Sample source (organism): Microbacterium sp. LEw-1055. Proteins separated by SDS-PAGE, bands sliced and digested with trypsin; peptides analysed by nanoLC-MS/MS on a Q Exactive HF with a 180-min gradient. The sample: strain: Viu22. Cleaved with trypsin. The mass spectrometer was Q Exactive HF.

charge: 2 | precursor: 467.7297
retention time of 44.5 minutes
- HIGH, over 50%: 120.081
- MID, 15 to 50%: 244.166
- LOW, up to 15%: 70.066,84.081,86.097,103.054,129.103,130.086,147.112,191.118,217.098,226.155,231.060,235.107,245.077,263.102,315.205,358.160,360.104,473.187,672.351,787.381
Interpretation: FDDELAPK (confidence 99%)
Mods: none; Molecular formula: C42H63N9O15; Order not shown by the fragments: D3-L5
Labelled peaks:
147.112	y1
244.166	y2
315.205	y3
672.351	y6
787.381	y7
263.102	b2
129.103	y1-H2O
130.086	y1-NH3
226.155	y2-H2O
235.107	a2
231.060	internal-DD
245.077	internal-DE
358.160	internal-DEL
360.104	internal-DDE
473.187	internal-DDEL
70.066	imm(P)
84.081	imm(K-NH3)
86.097	imm(L/I)
120.081	imm(F)